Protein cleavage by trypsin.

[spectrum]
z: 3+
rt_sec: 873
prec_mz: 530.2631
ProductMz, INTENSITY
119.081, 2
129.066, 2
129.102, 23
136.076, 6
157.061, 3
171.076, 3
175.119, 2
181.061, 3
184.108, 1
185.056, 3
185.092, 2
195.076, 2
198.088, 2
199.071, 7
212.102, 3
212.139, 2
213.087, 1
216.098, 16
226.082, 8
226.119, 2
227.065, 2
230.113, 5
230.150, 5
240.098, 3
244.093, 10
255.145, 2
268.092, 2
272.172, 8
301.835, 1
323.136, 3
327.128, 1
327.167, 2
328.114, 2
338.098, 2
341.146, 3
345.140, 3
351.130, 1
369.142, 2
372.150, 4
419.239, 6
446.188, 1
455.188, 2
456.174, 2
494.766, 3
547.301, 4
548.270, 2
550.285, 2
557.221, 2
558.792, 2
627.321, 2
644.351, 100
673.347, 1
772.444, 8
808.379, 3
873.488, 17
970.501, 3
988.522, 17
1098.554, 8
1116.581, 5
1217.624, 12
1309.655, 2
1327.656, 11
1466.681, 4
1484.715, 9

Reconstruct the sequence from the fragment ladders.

The 3+ precursor at m/z 530.2631 corresponds to a neutral mass of 1587.767 Da.

With water plus a proton (19.018) as the starting point, the y ladder from the C-terminus reads:
y1 175.119: +156.101 = R
y2 272.172: +97.053 = P
y3 419.239: +147.067 = F
y4 547.301: +128.062 = Q
y5 644.351: +97.050 = P
y6 772.444: +128.093 = K
y7 873.488: +101.044 = T
y8 988.522: +115.034 = D
y9 1116.581: +128.059 = Q
y10 1217.624: +101.043 = T
Interval from the last y ion to the full peptide (MH+): 371.15 = a stretch that the mass alone does not identify

b-ion ladder, read starting at the N-terminus, from a single proton (1.007):
b2 244.093: +243.086 = maybe D + Q, or E + N, or G + W; order not shown
b3 372.150: +128.057 = Q

Sequence with mass gaps: <243.086>QTQDTKPQFPR.

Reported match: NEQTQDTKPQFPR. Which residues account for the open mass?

The gap of 243.086 is NE, calculated 243.086.
Calculated mass 1587.764 Da; observed 1587.767 Da.

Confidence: confident, 99%
Peak annotations: 175.119 = y1; 212.102 = internal-QT-H2O; 212.139 = internal-TK-H2O; 216.098 = a2; 226.082 = b2-H2O; 226.119 = internal-PQ; 227.065 = b2-NH3; 230.113 = internal-QT; 230.150 = internal-TK; 244.093 = b2; 255.145 = y2-NH3; 272.172 = y2; 327.128 = internal-TQD-H2O; 345.140 = internal-TQD; 372.150 = b3; 419.239 = y3; 446.188 = internal-TQDT; 455.188 = b4-H2O; 456.174 = b4-NH3; 494.766 = y8++; 547.301 = y4; 550.285 = y9-NH3++; 558.792 = y9++; 627.321 = y5-NH3; 644.351 = y5; 673.347 = y11++; 772.444 = y6; 873.488 = y7; 970.501 = y8-H2O; 988.522 = y8; 1116.581 = y9; 1217.624 = y10